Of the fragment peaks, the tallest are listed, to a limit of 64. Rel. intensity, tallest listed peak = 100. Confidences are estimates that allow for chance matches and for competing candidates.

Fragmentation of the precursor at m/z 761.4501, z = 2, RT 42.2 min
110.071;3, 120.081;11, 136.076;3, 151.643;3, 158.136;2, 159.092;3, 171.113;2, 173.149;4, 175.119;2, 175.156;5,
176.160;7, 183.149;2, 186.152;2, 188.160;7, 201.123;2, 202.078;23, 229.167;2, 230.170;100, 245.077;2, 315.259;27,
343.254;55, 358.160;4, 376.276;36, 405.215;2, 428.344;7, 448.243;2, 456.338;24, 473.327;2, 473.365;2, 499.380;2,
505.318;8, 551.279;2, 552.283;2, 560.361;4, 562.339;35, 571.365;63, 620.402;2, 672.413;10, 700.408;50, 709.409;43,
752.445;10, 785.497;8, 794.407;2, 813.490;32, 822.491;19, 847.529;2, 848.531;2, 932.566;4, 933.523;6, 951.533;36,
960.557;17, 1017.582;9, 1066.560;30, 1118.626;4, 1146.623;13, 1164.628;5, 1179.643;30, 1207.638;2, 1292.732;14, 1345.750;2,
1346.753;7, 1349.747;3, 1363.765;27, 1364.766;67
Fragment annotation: 120.081: F immonium; 230.170: tag ion; 245.077: int DE; 315.259: a1+; 343.254: b1+; 358.160: int IDE; 376.276: y1+; 428.344: a2+; 456.338: b2+; 505.318: y2+; 562.339: y3+; 571.365: b3+; 672.413: a4+; 700.408: b4+; 709.409: y4+; 752.445: precursor-H2O++; 785.497: a5+; 813.490: b5+; 822.491: y5+; 932.566: a6+; 933.523: y6-H2O+; 951.533: y6+; 960.557: b6+; 1017.582: b7+; 1066.560: y7+; 1118.626: a8+; 1146.623: b8+; 1179.643: y8+
Top hit: [TMT6plex]-LIDEIFGEK[TMT6plex]
Reliability: confident
Formula: C65[13C]8H118N12[15N]2O20
Theoretical neutral mass: 1520.8856 Da
Precursor mass error: +0.0 ppm
Share of listed intensity explained: 76%
Bond coverage: 8 of 8
Order not fixed by the main ion series: none

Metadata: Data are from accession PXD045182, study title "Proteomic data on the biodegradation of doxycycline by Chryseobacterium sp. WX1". In terms of species, the sample is from Chryseobacterium sp. P567. Experimental condition: strain: WX1; material: cells; time: 24 h; medium: doxycycline degradation medium. The digestion used trypsin. Instrument: Orbitrap Exploris 480 (fragmentation by HCD).